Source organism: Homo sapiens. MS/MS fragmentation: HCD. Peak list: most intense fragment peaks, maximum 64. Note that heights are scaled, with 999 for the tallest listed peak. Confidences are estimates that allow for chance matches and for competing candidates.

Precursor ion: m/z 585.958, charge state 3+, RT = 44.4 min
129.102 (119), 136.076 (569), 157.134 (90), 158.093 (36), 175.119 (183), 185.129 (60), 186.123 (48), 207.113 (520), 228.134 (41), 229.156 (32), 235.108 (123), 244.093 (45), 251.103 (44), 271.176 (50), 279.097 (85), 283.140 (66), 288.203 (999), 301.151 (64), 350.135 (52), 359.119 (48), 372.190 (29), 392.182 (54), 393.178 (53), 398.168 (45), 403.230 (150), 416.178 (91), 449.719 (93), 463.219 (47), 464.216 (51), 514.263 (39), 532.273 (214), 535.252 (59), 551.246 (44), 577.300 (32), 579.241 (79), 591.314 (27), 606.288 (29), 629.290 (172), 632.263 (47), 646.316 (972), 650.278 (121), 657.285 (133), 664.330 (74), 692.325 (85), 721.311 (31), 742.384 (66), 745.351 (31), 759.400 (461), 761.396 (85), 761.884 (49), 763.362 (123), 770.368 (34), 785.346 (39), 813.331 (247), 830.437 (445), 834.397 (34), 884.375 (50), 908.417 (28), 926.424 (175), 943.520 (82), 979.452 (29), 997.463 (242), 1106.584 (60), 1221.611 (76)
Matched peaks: [(136.076, "Imm-Y"), (157.134, "int(LA-CO)"), (158.093, "y1-NH3"), (175.119, "y1"), (185.129, "int(LA)"), (186.123, "int(GK)"), (207.113, "a2"), (228.134, "int(LN)"), (235.108, "b2"), (244.093, "int(NE)"), (251.103, "int(YD-CO)"), (271.176, "y2-NH3"), (279.097, "int(YD)"), (288.203, "y2"), (301.151, "int(DGK)"), (350.135, "b3"), (359.119, "int(NED)"), (392.182, "int(DYL)"), (398.168, "b7-H2O²⁺"), (403.230, "y3"), (416.178, "int(DGKD)"), (463.219, "int(DYLA)"), (464.216, "int(YDGK)"), (514.263, "y4-H2O"), (532.273, "y4"), (535.252, "b5"), (629.290, "y5-NH3"), (632.263, "b6-H2O"), (646.316, "y5"), (650.278, "b6"), (759.400, "y6"), (830.437, "y7"), (834.397, "y14-NH3²⁺"), (908.417, "b8-H2O"), (926.424, "b8"), (943.520, "y8"), (979.452, "b9-H2O"), (997.463, "b9"), (1106.584, "y9"), (1221.611, "y10")]
Candidate sequences:
1) AYDGKDYLALNEDLR, probability 50%
2) AYDGKDYIALNEDLR, probability 50%
Observed mass: 1754.852 Da